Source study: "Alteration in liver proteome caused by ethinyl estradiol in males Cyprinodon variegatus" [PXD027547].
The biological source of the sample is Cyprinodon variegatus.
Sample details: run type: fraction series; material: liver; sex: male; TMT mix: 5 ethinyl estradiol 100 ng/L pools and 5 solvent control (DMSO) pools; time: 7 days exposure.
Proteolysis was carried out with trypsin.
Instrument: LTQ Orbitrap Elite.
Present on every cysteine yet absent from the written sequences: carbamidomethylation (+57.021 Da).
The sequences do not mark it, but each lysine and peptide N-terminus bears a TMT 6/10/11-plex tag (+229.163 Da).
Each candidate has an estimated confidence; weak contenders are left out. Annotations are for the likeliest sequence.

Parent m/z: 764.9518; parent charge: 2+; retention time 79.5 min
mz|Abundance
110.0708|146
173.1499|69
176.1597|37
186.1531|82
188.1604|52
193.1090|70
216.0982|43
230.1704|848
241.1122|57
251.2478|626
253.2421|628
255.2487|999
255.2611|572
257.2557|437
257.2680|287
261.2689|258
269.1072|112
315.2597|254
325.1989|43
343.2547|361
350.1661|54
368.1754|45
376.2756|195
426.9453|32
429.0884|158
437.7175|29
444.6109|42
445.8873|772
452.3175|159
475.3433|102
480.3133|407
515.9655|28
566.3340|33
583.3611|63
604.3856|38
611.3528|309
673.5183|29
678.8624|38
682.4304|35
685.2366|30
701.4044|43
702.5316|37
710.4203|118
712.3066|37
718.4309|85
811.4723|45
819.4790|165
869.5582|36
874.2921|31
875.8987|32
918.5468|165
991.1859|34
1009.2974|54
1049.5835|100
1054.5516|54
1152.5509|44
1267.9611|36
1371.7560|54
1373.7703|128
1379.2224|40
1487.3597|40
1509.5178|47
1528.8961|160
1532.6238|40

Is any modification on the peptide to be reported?
Nope.

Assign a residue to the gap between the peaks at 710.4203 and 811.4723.
The separation is 101.0520, consistent with threonine (T) at residue mass 101.0477.

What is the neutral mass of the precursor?
Computed: 1527.889 Da. Method: (m/z − 1.00728) × 2.

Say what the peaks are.
| m/z | ion |
|---|---|
| 376.2756 | y1 |
| 475.3433 | y2 |
| 604.3856 | y3 |
| 718.4309 | y4 |
| 819.4790 | y5 |
| 918.5468 | y6 |
| 1049.5835 | y7 |
| 343.2547 | b1 |
| 480.3133 | b2 |
| 611.3528 | b3 |
| 710.4203 | b4 |
| 811.4723 | b5 |
| 1054.5516 | b7 |
| 701.4044 | y4-NH3 |
| 315.2597 | a1 |
| 452.3175 | a2 |
| 583.3611 | a3 |
| 682.4304 | a4 |
| 1528.8961 | precursor |
| 368.1754 | internal HMV |
| 110.0708 | Imm-H |
| 230.1704 | tag ion |

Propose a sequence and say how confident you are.
LHMVTNEVK
Match probability: 99%

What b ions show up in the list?
b1, b2, b3, b4, b5 and b7.

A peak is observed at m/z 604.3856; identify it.
m/z 604.3856, ion y3, the last 3 residues (EVK), charge 1+.

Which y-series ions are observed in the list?
y1, y2, y3, y4, y5, y6 and y7.

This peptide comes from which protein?
ATP synthase subunit b (A0A3Q2CIH7), residues 182 to 190.